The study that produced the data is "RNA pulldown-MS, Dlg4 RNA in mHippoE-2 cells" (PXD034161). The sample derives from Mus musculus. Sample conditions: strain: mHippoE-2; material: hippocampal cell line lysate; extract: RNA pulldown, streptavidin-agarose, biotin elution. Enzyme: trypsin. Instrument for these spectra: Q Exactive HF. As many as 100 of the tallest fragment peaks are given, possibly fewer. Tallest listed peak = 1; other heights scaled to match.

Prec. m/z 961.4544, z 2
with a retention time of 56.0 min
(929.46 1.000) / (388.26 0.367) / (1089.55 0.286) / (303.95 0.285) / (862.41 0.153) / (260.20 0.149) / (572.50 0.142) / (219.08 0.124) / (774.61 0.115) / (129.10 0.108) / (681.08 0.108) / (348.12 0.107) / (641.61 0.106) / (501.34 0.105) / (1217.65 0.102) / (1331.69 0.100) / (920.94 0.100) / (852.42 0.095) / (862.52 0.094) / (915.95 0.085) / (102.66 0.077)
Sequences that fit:
1. M(ox)AEQDNKEAQEMIGALK (near certain)
Mods: oxidation on M1; Monoisotopic mass: 1920.8921 Da; Intensity explained: 67%; Bond coverage: 8 of 16; Protein match: Cytospin-A (Specc1l, Q2KN98); Position in protein: 523-539; Taxon: Mus musculus; Measured neutral mass: 1920.894 Da; Order taken from the database: M1-A2, Q4-D5, E8-M12, G14-A15, L16-K17
What each peak is:
  129.10 y1-18
  219.08 b2
  260.20 y2
  348.12 b3
  388.26 y4
  501.34 y5
  852.42 y15(2+)
  929.46 p-64(2+)
  1089.55 y10
  1217.65 y11
  1331.69 y12